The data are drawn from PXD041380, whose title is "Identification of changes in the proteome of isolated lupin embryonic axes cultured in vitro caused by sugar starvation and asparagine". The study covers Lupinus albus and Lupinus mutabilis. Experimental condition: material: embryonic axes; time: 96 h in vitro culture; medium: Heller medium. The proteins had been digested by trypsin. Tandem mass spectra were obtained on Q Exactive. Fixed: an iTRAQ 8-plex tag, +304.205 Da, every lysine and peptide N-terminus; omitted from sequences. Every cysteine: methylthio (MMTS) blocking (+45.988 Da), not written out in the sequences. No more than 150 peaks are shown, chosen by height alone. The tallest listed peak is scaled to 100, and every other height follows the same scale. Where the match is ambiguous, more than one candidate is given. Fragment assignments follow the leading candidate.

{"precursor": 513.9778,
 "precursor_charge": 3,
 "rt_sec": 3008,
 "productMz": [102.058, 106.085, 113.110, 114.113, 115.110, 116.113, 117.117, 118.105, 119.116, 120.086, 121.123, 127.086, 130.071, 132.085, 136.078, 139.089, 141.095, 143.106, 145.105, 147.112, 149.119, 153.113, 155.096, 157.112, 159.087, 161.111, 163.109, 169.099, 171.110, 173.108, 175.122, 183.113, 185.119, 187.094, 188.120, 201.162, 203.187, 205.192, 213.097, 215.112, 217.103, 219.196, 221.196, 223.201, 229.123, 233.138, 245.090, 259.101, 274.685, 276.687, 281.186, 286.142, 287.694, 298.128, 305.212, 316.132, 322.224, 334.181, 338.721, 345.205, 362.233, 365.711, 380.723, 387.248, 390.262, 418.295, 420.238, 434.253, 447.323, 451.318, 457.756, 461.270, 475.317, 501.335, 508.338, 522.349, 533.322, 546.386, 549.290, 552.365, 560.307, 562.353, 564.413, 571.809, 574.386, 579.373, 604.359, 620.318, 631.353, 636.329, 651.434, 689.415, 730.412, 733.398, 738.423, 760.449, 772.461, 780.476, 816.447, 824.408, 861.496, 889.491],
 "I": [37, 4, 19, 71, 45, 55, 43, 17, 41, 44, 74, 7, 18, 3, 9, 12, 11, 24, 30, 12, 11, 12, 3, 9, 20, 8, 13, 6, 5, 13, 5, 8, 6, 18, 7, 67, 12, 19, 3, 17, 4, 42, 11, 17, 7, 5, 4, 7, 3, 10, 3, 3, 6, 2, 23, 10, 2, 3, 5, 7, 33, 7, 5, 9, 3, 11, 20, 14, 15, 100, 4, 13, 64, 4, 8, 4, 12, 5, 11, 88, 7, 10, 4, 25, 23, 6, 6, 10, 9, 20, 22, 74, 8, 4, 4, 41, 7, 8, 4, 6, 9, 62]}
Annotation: 451.318: y1, 552.365: y2, 276.687: y2++, 651.434: y3, 780.476: y4, 362.233: b1, 475.317: b2, 574.386: b3, 689.415: b4, 760.449: b5, 889.491: b6, 447.323: a2, 546.386: a3, 861.496: a6, 286.142: internal-VDA, 305.212: cleaved tag, 113.110: tag reporter, 114.113: tag reporter, 115.110: tag reporter, 116.113: tag reporter, 117.117: tag reporter, 118.105: tag reporter, 119.116: tag reporter, 121.123: tag reporter
Peptide call: GLVDAEVTK
Certainty: 99%
Next best: nothing close
PTMs: only the fixed ones | From protein: Fe2OG dioxygenase domain-containing protein (LLUT_LOCUS34733, A0AAV1YKS8) | Location: 35-43 | Measured neutral mass: 1538.912 Da | Order not fixed by the main ion series: none